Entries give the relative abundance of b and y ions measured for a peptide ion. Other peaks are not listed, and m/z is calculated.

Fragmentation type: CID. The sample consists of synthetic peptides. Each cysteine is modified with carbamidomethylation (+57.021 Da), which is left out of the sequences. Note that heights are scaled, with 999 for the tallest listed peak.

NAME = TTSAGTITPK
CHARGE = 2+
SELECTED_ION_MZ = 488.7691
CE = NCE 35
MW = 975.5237
#mz  height  assignment
147.113  39  y1
203.103  274  b2
244.166  392  y2
344.205  59  y7^2
345.213  274  y3
361.172  98  b4
387.721  98  y8^2
418.193  39  b5
438.245  59  y9^2
458.297  392  y4
519.241  39  b6
559.345  118  y5
616.366  372  y6
632.325  118  b7
687.404  157  y7
733.373  294  b8
774.436  999  y8
830.425  39  b9

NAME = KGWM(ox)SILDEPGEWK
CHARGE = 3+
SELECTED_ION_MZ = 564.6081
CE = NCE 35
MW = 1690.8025
#mz  height  assignment
186.605  20  b3^2
303.639  60  b5^2
308.658  659  y5^2
333.192  220  y2
360.181  240  b6^2
372.203  10  b3
373.179  60  y6^2
416.723  659  b7^2
430.693  240  y7^2
462.235  40  y3
474.236  280  b8^2
487.235  320  y8^2
519.256  160  y4
538.758  779  b9^2
543.777  200  y9^2
587.293  70  y10^2
606.270  80  b5
615.795  30  b11^2
616.309  999  y5
680.316  380  b12^2
719.354  559  b6
745.352  180  y6
753.850  70  y12^2
773.356  200  b13^2
782.361  20  y13^2
832.439  210  b7
860.378  639  y7
947.466  90  b8
973.463  310  y8
1076.508  200  b9

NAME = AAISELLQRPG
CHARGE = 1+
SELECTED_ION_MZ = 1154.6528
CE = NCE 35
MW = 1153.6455
#mz  height  assignment
457.252  20  y4
472.240  80  b5
570.336  50  y5
585.324  190  b6
683.420  460  y6
698.408  120  b7
812.462  50  y7
826.467  60  b8
899.495  60  y8
982.568  999  b9
1012.579  60  y9
1079.621  130  b10
1083.616  20  y10

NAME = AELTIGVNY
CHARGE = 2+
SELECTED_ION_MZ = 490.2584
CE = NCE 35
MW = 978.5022
#mz  height  assignment
182.081  559  y1
201.087  60  b2
415.219  90  b4
452.214  220  y4
528.303  320  b5
565.298  140  y5
779.430  150  y7
798.436  999  b8

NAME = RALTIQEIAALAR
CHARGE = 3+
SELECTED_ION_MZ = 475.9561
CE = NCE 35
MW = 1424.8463
#mz  height  assignment
175.119  90  y1
228.146  10  b2
246.156  300  y2
251.161  30  y5^2
278.184  30  b5^2
307.703  100  y6^2
341.230  20  b3
342.214  160  b6^2
359.240  400  y3
372.224  60  y7^2
406.735  410  b7^2
430.277  859  y4
436.253  140  y8^2
442.277  110  b4
463.277  869  b8^2
492.795  10  y9^2
498.795  809  b9^2
501.314  999  y5
534.314  470  b10^2
543.319  20  y10^2
555.361  170  b5
590.856  410  b11^2
599.861  410  y11^2
614.398  170  y6
626.375  420  b12^2
635.380  30  y12^2
683.420  70  b6
743.441  170  y7
812.462  280  b7
925.547  20  b8
1067.621  10  b10

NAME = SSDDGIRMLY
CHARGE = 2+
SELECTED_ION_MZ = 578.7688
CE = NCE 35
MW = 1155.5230
#mz  height  assignment
175.071  30  b2
182.081  240  y1
290.098  50  b3
295.165  100  y2
405.125  110  b4
426.206  100  y3
431.690  80  b8^2
462.147  50  b5
488.232  999  b9^2
491.737  190  y8^2
535.253  60  y9^2
582.307  10  y4
695.391  100  y5
731.332  170  b7
752.412  130  y6
862.372  250  b8
867.439  150  y7
975.456  729  b9
982.466  180  y8

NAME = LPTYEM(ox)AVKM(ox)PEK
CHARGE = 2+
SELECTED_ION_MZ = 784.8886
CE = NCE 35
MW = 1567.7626
#mz  height  assignment
276.155  51  y2
312.192  68  b3
373.208  880  y3
374.207  119  y6^2
475.255  85  b4
483.243  34  y8^2
520.244  559  y4
547.765  51  y9^2
598.788  68  b10^2
604.298  271  b5
629.296  339  y10^2
647.315  474  b11^2
648.339  914  y5
679.820  660  y11^2
711.836  440  b12^2
728.347  999  y12^2
747.407  305  y6
751.333  203  b6
818.444  322  y7
822.370  186  b7
921.439  694  b8
965.479  390  y8
1049.534  576  b9
1094.522  339  y9
1196.569  525  b10
1257.585  186  y10
1358.633  339  y11
1422.664  135  b12
1455.686  17  y12

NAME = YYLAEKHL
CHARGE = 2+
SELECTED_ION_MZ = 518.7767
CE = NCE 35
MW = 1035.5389
#mz  height  assignment
269.161  170  y2
299.171  999  y5^2
327.134  529  b2
355.713  170  y6^2
384.700  110  b6^2
397.256  120  y3
437.245  240  y7^2
440.218  150  b3
453.229  130  b7^2
511.255  50  b4
526.298  60  y4
597.336  470  y5
640.298  60  b5
710.420  989  y6
768.393  30  b6
873.483  60  y7
905.452  20  b7

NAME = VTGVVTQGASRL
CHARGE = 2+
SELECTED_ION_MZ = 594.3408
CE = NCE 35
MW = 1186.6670
#mz  height  assignment
201.123  96  b2
258.145  106  b3
288.203  106  y2
316.180  11  y6^2
357.213  446  b4
366.704  21  y7^2
375.235  234  y3
416.238  32  y8^2
446.272  106  y4
456.282  287  b5
465.772  42  y9^2
494.283  96  y10^2
503.294  531  y5
528.793  999  b11^2
544.807  223  y11^2
557.329  106  b6
631.352  298  y6
685.388  234  b7
732.400  914  y7
742.409  74  b8
813.446  213  b9
831.468  957  y8
900.479  85  b10
930.537  42  y9
987.558  287  y10
1056.580  21  b11
1088.606  21  y11